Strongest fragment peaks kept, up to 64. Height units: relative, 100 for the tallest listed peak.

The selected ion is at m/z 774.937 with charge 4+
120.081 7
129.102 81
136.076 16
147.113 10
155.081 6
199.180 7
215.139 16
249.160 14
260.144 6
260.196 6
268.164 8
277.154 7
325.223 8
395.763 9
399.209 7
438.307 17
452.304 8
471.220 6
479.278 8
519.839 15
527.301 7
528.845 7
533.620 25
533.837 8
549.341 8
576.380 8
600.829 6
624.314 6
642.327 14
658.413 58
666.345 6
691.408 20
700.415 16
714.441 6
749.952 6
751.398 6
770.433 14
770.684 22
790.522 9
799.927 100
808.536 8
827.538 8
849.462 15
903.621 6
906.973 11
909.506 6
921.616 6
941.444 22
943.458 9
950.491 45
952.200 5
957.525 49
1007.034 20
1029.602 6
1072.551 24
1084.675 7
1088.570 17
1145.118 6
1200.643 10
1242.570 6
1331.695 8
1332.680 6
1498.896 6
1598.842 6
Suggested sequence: ELKPVKLIYISDVPGIMKDPSDPSTLIK
Confidence: almost certain, 99%
Next best: none
Explained intensity: 86%; Cleavages seen: 17 of 27; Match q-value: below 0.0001; From protein: Acetylglutamate kinase (argB, B2URE3); Residues: 202-229; Species: Akkermansia muciniphila; Measured neutral mass: 3095.719 Da; Residues the ladder does not order: E1-L2, P4-L7, G15-I16, P20-D22, P23-L26
Fragment matches: 147.113 = y1, 260.196 = y2, 658.413 = y6, 957.525 = y9, 1072.551 = y10, 1200.643 = y11, 600.829 = y11^2, 1331.695 = y12, 666.345 = y12^2, 751.398 = y14^2, 1598.842 = y15, 799.927 = y15^2, 533.620 = y15^3, 849.462 = y16^2, 906.973 = y17^2, 950.491 = y18^2, 1007.034 = y19^2, 1088.570 = y20^2, 1145.118 = y21^2, 909.506 = y25^3, 952.200 = y26^3, 808.536 = b7, 921.616 = b8, 1084.675 = b9, 700.415 = b12^2, 1498.896 = b13, 749.952 = b13^2, 129.102 = y1-18, 549.341 = b5-18, 790.522 = b7-18, 395.763 = b7-18^2, 452.304 = b8-18^2, 533.837 = b9-18^2, 691.408 = b12-18^2, 215.139 = a2, 770.433 = p-18^4, 770.684 = p-17^4, 155.081 = PG internal, 249.160 = IY-28 internal, 260.144 = MK internal, 268.164 = PGI internal, 277.154 = IY internal, 325.223 = KPV internal, 399.209 = PGIM internal, 438.307 = LKPV internal, 527.301 = PGIMK internal, 642.327 = PGIMKD internal, 136.076 = immonium Y

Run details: Biological source: Akkermansia muciniphila ATCC BAA-835. The sample: strain: MucT (ATCC BAA-835); material: cells; medium: basal medium; treatment: vehicle control; time: 12 h. The enzyme used for digestion was trypsin. Instrument = Orbitrap Exploris 480; fragmentation = HCD.